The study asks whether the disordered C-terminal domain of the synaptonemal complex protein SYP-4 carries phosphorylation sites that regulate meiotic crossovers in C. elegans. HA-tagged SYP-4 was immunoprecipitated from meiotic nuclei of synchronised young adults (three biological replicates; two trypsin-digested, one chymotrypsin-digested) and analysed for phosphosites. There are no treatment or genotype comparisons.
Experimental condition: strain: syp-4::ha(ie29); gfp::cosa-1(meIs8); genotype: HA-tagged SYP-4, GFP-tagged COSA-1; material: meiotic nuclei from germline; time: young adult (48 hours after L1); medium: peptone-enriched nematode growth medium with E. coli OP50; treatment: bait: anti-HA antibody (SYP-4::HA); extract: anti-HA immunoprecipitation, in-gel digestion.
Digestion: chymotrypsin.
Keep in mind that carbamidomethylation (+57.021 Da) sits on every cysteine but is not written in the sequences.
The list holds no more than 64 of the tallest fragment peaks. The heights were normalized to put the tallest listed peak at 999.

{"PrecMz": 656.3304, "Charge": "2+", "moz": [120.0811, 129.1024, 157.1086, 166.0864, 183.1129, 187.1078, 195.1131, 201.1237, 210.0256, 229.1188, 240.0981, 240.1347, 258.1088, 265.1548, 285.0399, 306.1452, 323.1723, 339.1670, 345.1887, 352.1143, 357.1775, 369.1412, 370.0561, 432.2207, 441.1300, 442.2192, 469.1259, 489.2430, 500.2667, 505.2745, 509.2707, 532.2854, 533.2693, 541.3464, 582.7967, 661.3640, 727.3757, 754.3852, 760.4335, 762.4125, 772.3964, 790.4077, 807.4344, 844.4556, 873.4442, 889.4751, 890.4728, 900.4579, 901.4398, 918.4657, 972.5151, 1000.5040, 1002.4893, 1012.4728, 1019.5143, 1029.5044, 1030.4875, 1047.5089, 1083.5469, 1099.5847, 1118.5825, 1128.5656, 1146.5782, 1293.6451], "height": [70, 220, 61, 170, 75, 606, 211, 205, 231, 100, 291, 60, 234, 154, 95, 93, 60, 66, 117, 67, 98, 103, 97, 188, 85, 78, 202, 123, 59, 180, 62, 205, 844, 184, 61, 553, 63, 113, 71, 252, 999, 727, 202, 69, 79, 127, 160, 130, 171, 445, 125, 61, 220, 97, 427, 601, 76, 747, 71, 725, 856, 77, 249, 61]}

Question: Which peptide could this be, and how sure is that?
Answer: RTSSTKEQEVF
Probability correct: 0.99

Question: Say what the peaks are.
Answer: 166.09 (y1), 265.15 (y2), 345.19 (b3), 432.22 (b4), 533.27 (b5), 661.36 (b6), 790.41 (b7), 918.47 (b8), 1047.51 (b9), 1146.58 (b10), 772.40 (b7-H2O), 900.46 (b8-H2O), 901.44 (b8-NH3), 1029.50 (b9-H2O), 1030.49 (b9-NH3), 1128.57 (b10-H2O), 505.27 (a5), 762.41 (a7), 890.47 (a8), 1019.51 (a9), 1118.58 (a10), 201.12 (internal EV-CO), 229.12 (internal EV), 240.10 (internal EQ-H2O), 258.11 (internal EQ), 339.17 (internal QEV-H2O), 357.18 (internal QEV), 120.08 (imm. F)

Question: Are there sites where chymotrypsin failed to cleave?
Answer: No, none.